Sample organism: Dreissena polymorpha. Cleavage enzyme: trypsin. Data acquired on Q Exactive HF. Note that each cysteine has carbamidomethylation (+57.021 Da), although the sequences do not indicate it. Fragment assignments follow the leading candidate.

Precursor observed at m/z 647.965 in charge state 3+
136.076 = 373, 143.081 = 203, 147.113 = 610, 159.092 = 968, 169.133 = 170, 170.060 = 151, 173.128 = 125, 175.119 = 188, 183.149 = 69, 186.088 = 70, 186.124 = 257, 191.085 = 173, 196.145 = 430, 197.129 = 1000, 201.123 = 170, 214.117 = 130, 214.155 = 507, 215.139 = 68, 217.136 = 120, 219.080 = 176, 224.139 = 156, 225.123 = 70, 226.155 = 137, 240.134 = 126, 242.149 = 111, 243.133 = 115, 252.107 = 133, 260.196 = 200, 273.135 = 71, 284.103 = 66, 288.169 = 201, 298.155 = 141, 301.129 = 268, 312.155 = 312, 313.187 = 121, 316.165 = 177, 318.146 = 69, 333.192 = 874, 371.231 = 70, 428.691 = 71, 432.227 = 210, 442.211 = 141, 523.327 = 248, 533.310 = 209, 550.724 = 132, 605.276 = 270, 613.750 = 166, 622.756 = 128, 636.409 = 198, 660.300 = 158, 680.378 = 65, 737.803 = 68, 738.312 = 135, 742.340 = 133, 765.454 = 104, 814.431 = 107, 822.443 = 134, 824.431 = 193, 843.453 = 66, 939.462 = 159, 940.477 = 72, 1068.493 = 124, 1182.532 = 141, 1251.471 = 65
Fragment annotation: 147.113 y1, 333.192 y2, 533.310 y4, 680.378 y5, 824.431 y7, 939.462 y8, 1068.493 y9, 1182.532 y10, 660.300 y11 2+, 242.149 b2, 316.165 y2-NH3, 224.139 b2-H2O, 225.123 b2-NH3, 312.155 b3-NH3, 442.211 b4-H2O, 605.276 b5-H2O, 742.340 b6-H2O, 428.691 b7-H2O 2+, 550.724 b9-H2O 2+, 622.756 b11-H2O 2+, 214.155 a2, 173.128 int IS-CO, 191.085 int SM-CO, 201.123 int IS, 219.080 int SM, 252.107 int HN, 273.135 int YH-CO, 301.129 int YH, 136.076 imm(Y), 159.092 imm(W)
Rank 1: QISMYHNEDGSFTVWK
How sure: 99%
PTMs: none | Share of listed intensity explained: 56% | Protein: Alpha-2-macroglobulin domain-containing protein (DPMN_187017, A0A9D4DPQ8) | Organism: Dreissena polymorpha | Precursor neutral mass: 1940.873 Da | Order not shown by the fragments: Q1-I2, S3-Y5, G10-S11, T13-V14